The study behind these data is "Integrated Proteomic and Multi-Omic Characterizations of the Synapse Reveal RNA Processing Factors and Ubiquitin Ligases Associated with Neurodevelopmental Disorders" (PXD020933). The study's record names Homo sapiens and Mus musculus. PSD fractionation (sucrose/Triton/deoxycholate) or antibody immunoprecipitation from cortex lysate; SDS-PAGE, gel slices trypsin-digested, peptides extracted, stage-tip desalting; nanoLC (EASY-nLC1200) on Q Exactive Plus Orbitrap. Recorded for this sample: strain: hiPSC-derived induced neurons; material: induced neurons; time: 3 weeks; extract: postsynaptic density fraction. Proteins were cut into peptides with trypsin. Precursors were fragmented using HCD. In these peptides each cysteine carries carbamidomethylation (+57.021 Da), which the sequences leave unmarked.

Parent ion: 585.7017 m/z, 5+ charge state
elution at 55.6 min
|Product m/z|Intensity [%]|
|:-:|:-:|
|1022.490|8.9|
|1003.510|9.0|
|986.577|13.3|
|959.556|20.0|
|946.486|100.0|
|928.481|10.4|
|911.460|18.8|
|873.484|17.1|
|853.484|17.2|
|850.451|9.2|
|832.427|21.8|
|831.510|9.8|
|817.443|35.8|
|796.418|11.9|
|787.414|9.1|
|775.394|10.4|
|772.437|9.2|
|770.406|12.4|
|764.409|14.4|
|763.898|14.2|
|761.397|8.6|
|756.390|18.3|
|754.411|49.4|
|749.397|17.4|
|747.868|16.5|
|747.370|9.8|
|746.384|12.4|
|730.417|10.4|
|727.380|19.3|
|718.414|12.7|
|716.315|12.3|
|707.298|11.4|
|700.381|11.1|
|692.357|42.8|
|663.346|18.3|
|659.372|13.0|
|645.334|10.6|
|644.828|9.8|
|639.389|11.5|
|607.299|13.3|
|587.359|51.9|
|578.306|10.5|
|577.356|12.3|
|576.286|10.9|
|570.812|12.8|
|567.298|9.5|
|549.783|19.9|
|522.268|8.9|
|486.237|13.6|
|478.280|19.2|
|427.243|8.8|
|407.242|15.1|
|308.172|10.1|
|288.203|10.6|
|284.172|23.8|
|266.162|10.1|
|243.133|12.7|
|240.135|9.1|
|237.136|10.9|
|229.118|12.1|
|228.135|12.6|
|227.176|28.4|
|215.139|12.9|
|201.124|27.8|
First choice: AVVHAVDGTAENGIHPLSSSEVDELIHK
Confidence: 90%
Formula: C126H202N36O44; Calculated monoisotopic mass: 2923.4676 Da; Explained intensity: 28%; Bond coverage: 11 of 27; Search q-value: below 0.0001; From protein: Isoform 2 of Paralemmin-1 (PALM, O75781-2); Protein's organism: Homo sapiens; Residues whose order the peaks leave open: A1-H4, D7-G8, A10-H15, P16-S19, S20-E21, E24-I26, H27-K28
Peak labels: 284.172: y2, 639.389: y5, 754.411: y6, 853.484: y7, 427.243: y7++, 727.380: y13++, 692.357: y19+++, 407.242: b4, 478.280: b5, 577.356: b6, 749.397: b8, 850.451: b9, 928.481: b19++, 266.162: y2-H2O, 832.427: b9-H2O, 308.172: VHA internal